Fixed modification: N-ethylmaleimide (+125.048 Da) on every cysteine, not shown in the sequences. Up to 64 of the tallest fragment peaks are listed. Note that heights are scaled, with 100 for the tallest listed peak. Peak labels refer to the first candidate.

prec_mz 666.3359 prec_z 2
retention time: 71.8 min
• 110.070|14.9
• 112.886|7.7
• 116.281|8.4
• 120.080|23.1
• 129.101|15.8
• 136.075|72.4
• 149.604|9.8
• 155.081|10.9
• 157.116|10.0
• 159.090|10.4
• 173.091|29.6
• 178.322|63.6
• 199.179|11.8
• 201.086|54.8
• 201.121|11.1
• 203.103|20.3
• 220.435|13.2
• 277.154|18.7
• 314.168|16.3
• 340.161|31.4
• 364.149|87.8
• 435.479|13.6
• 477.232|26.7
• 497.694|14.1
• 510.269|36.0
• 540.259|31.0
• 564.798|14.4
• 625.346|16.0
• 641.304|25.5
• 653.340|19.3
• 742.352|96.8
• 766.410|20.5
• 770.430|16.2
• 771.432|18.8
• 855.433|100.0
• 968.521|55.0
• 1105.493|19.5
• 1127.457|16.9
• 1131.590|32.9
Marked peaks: y8 (855.433), y7 (742.352), b3 (364.149), immonium Y (136.075), y9 (968.521), b2 (201.086), y5 (510.269), y10 (1131.590), y3 (340.161), a2 (173.091), b4 (477.232), y6 (641.304), y2 (203.103), int. YL (277.154), immonium H (110.070)
Rank 1: AEYLLTMGLHPS
Reliability: very high, 99%
Modifications: none; Chemical formula: C60H94N14O18S; Monoisotopic mass: 1330.6591 Da; Mass error: -1.4 ppm; Matched intensity: 63%; Backbone bonds with an ion: 8 of 11; Observed mass: 1330.657 Da; Termini: one end was not made by the enzyme; Order not fixed by the main ion series: A1-E2, G8-L9, P11-S12

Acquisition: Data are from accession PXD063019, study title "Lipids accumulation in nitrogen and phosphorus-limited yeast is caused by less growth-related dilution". Organisms in this study: Yarrowia lipolytica and Rhodotorula toruloides. The peptides come from proteins digested with trypsin. Fragmentation by HCD.